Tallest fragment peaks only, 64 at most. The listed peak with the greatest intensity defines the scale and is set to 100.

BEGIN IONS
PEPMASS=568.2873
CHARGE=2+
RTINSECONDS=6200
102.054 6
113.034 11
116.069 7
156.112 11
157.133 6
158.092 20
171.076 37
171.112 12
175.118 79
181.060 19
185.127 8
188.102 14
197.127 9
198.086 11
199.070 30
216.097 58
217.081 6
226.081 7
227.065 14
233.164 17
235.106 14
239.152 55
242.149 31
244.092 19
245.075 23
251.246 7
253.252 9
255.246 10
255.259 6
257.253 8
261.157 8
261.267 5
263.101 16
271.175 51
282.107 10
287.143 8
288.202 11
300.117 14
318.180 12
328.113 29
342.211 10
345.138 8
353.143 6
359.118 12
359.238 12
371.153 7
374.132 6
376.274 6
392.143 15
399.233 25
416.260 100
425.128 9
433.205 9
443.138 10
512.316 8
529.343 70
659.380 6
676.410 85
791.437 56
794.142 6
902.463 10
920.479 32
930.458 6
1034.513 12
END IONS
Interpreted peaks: 175.12 -> y1; 288.20 -> y2; 359.24 -> y3; 416.26 -> y4; 529.34 -> y5; 676.41 -> y6; 791.44 -> y7; 920.48 -> y8; 1034.51 -> y9; 216.10 -> b2; 345.14 -> b3; 158.09 -> y1-NH3; 271.18 -> y2-NH3; 342.21 -> y3-NH3; 399.23 -> y4-NH3; 512.32 -> y5-NH3; 659.38 -> y6-NH3; 902.46 -> y8-H2O; 198.09 -> b2-H2O; 199.07 -> b2-NH3; 328.11 -> b3-NH3; 443.14 -> b4-NH3; 188.10 -> a2; 157.13 -> internal AL-CO; 171.11 -> internal IG; 185.13 -> internal AL; 217.08 -> internal ED-CO; 226.08 -> internal NE-H2O; 227.07 -> internal ED-H2O; 233.16 -> internal FI-CO; 235.11 -> internal DF-CO; 242.15 -> internal IGA; 244.09 -> internal NE; 245.08 -> internal ED; 261.16 -> internal FI; 263.10 -> internal DF; 318.18 -> internal FIG; 359.12 -> internal NED; 374.13 -> internal EDF-H2O; 392.14 -> internal EDF; 433.21 -> internal DFIG; 102.05 -> immonium E
Peptide matches:
- TNEDFIGALR - very high, 99%
Modified residues: none; Error: -6.1 ppm; Neutral mass: 1134.560 Da; Order not shown by the fragments: none

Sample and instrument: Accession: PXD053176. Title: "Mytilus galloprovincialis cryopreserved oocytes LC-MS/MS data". Sample from Mytilus galloprovincialis. Sample conditions: material: oocytes; multiplexed conditions: seawater control, DMSO 1.5 M, ethylene glycol 1.5 M, each cryoprotectant with flash freezing or monitored slow freezing; fraction: 1. Enzymatic digestion was performed using trypsin. MS/MS acquired on LTQ Orbitrap Elite.